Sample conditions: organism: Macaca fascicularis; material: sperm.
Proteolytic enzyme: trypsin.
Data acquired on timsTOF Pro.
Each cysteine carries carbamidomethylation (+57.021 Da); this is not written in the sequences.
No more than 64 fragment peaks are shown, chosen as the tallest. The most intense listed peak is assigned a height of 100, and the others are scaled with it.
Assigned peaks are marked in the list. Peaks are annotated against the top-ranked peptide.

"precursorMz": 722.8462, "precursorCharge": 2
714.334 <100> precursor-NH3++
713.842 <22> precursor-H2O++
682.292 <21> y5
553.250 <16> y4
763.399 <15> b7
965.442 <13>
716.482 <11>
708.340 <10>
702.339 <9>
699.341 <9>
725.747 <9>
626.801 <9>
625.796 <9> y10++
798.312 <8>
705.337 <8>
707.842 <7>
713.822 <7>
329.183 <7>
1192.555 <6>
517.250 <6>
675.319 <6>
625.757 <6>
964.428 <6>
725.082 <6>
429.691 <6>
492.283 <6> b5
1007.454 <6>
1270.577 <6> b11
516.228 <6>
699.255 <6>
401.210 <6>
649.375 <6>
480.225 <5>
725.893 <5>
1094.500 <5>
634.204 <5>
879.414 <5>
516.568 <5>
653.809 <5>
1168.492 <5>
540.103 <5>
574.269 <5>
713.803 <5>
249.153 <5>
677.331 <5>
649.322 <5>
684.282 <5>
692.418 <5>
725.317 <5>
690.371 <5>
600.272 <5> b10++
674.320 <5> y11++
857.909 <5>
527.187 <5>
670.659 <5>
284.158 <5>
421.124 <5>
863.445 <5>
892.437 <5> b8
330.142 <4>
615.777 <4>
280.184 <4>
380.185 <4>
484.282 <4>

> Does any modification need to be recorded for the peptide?
Negative.

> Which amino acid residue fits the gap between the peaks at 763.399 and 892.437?
The step is 129.038; glutamate (E) has residue mass 129.043 and matches it.

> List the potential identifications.
PPSPIRDECFAR, probability 0.99